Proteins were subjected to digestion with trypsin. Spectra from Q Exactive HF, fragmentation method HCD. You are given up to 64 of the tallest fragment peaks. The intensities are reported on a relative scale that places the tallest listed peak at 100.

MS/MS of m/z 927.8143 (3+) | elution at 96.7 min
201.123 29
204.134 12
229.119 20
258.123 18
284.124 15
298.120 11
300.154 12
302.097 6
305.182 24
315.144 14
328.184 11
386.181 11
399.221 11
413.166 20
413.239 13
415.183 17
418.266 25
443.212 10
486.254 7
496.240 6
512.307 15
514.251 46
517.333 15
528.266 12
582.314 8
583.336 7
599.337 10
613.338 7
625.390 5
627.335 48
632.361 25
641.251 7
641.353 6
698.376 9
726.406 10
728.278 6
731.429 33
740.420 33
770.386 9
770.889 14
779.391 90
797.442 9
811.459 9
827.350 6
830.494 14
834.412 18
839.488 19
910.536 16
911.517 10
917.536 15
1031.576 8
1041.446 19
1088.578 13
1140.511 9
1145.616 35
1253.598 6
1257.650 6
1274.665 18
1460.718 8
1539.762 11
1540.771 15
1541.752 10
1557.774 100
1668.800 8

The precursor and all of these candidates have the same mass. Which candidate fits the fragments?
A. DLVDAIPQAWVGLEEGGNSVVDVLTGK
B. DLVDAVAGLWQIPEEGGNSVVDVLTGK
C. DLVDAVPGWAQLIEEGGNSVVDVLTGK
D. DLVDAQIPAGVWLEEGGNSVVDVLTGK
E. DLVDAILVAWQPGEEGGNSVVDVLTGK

The answer is E. Matching the b and y ions to the spectrum gives 17 for A, 16 for B, 16 for C, 16 for D and 23 for E.

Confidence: 99%
Ion assignments: y16 (1557.774), y16^2+ (779.391), b6 (627.335), b5 (514.251), y12 (1145.616), b7 (740.420), y7 (731.429), a2 (201.123), y4 (418.266), y6 (632.361), y3 (305.182), b2 (229.119), PGEE internal (413.166), b8 (839.488), y13 (1274.665), y17-H2O^2+ (834.412), AW internal (258.123), b9 (910.536), y9 (917.536), y5 (517.333), y16-NH3 (1540.771), PGE internal (284.124), y16-NH3^2+ (770.889), y8 (830.494), WQ internal (315.144), y11 (1088.578), DAIL internal (413.239), DAI internal (300.154), y2 (204.134), LVDA internal (399.221), y16-H2O (1539.762), b3 (328.184), AWQ internal (386.181), b4 (443.212), a6 (599.337), y16-H2O^2+ (770.386), y17-NH3 (1668.800), y10 (1031.576), y15 (1460.718), a5 (486.254), b5-H2O (496.240), y13-NH3 (1257.650)